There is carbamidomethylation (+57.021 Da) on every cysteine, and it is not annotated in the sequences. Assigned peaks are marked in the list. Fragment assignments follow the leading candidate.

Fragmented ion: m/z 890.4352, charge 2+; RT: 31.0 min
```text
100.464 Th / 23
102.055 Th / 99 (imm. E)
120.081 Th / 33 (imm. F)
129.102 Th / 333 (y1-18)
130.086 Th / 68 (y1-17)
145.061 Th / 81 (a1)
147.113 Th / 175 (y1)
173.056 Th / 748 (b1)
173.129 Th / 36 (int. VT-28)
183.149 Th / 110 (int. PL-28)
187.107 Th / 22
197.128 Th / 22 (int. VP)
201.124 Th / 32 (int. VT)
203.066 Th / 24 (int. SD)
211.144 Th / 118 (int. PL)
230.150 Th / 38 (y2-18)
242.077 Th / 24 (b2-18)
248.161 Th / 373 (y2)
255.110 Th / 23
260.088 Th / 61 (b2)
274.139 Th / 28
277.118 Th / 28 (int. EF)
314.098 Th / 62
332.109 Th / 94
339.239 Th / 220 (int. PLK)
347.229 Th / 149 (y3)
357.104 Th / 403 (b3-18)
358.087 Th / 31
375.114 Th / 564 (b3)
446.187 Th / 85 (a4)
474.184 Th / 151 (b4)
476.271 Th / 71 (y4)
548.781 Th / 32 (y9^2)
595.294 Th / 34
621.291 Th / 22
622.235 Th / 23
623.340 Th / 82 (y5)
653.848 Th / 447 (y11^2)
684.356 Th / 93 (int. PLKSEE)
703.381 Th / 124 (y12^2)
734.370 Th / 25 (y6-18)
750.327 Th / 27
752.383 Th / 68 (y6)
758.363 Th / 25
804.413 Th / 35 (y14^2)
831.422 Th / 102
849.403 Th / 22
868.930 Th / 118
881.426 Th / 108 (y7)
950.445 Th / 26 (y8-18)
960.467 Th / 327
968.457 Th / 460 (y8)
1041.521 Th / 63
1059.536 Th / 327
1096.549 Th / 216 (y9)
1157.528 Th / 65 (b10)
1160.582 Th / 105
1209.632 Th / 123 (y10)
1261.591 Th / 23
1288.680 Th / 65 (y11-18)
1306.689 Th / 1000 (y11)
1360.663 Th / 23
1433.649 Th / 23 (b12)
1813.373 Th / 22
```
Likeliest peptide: [Carbamyl]-ESDVPLKSEEFEVTK (confidence 90%)
Modified residues: carbamylation on the N-terminus
Error: -0.9 ppm
Intensity explained: 82%
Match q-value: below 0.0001
Organism: Mus musculus
Order not fixed by the main ion series: none

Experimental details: Species: Mus musculus. Peptides were produced with trypsin as the protease. Precursors were fragmented using HCD.